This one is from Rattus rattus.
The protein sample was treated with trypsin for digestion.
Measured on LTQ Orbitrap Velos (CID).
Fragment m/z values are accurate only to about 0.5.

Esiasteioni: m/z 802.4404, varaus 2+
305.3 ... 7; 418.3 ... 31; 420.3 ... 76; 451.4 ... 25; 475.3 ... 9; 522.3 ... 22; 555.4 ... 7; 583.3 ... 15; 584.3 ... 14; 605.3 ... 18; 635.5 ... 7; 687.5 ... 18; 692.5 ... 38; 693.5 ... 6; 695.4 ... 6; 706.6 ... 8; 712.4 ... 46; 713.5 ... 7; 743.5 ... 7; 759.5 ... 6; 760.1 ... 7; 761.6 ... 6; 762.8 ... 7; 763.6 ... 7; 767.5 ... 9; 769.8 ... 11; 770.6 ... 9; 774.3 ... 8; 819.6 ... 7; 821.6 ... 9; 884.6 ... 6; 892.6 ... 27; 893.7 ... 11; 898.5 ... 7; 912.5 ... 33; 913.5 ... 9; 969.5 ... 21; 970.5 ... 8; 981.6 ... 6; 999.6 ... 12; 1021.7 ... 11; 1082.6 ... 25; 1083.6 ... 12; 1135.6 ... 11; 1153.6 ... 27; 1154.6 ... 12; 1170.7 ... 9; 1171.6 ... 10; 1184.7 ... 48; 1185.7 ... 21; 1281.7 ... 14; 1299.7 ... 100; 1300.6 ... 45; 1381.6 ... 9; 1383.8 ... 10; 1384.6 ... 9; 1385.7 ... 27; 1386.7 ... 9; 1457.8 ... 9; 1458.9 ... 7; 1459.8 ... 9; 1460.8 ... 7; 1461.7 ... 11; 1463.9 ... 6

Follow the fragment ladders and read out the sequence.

A neutral mass of 1602.866 Da follows from the precursor at m/z 802.4404 with charge 2+.

Start at 19.018 (water plus a proton) and follow the y series from the C-terminus:
y1 451.4: +432.4 = K(+304.21)
y2 522.3: +70.9 = A
y3 635.5: +113.2 = L/I
y4 692.5: +57.0 = G
y5 821.6: +129.1 = E
y6 892.6: +71.0 = A
y7 1021.7: +129.1 = E
y8 1184.7: +163.0 = Y
From the last y ion up to MH+: 419.2 = D with the terminal +304.21

Reading the b ions from the N-terminus, with a proton (1.007) as the start:
b1 420.3: +419.3 = D with the terminal +304.21
b2 583.3: +163.0 = Y
b3 712.4: +129.1 = E
b5 912.5: +200.1 = a gap consistent with A + E, or L/I + S, or T + V
b6 969.5: +57.0 = G
b7 1082.6: +113.1 = L/I
b8 1153.6: +71.0 = A
From: last b ion; to: whole peptide (MH+ - H2O); difference: 432.3 = K(+304.21)

Assigned peptide [iTRAQ8plex]-DYEAEGIAK[iTRAQ8plex], theoretical mass 1602.871 Da. The steps do not tell L from I, so the letters chosen there are not shown by the ladders.

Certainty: 99%
Assignments: 420.3 b1, 451.4 y1, 522.3 y2, 555.4 a2, 583.3 b2, 635.5 y3, 692.5 y4, 693.5 y4 13C, 695.4 b3-NH3, 712.4 b3, 713.5 b3 13C, 821.6 y5, 892.6 y6, 893.7 y6 13C, 912.5 b5, 913.5 b5 13C, 969.5 b6, 970.5 b6 13C, 1021.7 y7, 1082.6 b7, 1083.6 b7 13C, 1135.6 b8-H2O, 1153.6 b8, 1154.6 b8 13C, 1184.7 y8, 1185.7 y8 13C